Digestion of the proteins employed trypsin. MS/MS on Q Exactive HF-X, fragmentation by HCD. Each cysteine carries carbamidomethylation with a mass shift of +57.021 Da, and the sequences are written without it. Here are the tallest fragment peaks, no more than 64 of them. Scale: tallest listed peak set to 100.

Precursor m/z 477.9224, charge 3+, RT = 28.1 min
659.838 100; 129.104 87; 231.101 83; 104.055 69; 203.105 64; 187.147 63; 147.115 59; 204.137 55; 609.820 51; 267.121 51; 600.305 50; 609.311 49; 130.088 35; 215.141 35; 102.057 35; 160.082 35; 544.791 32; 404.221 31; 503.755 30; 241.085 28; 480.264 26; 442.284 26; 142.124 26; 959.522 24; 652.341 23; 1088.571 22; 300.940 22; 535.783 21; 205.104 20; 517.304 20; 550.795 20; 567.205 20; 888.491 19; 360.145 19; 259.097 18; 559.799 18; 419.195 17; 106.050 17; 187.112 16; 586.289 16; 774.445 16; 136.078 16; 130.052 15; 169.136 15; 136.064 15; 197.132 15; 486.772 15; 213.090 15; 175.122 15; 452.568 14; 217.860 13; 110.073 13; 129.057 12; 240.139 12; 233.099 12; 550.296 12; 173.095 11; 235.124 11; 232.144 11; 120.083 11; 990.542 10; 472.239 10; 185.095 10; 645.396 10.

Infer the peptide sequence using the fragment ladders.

The precursor has m/z 477.9224 and charge 3+, which gives a neutral mass of 1430.745 Da.

With water plus a proton (19.018) as the starting point, the y ladder from the C-terminus reads:
y1 147.115: +128.097 = K
y2 204.137: +57.022 = G
y4 404.221: +200.084 = tentatively A + E, order unknown
y5 517.304: +113.083 = L/I
y6 645.396: +128.092 = K
y7 774.445: +129.049 = E
y8 888.491: +114.046 = N
y9 959.522: +71.031 = A
y10 1088.571: +129.049 = E
How far from the last y ion to MH+? 343.18 = a gap, left open

The steps fix (343.18 Da)EANEKL(200.084 Da)GK, where a mass stands for residues that they leave open. Any L could be I.

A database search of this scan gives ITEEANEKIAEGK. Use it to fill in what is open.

343.18 = ITE (calculated 343.174)
200.084 = AE (calculated 200.080)
Peptide mass: 1430.725 Da (calculated).

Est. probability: 0.99
Ion assignments: 147.115 is y1, 204.137 is y2, 404.221 is y4, 517.304 is y5, 645.396 is y6, 774.445 is y7, 888.491 is y8, 959.522 is y9, 480.264 is y9^2, 1088.571 is y10, 544.791 is y10^2, 609.311 is y11^2, 659.838 is y12^2, 215.141 is b2, 550.296 is b10^2, 129.104 is y1-H2O, 130.088 is y1-NH3, 187.112 is y2-NH3, 535.783 is y10-H2O^2, 600.305 is y11-H2O^2, 197.132 is b2-H2O, 187.147 is a2, 360.145 is internal TEE, 102.057 is imm(E)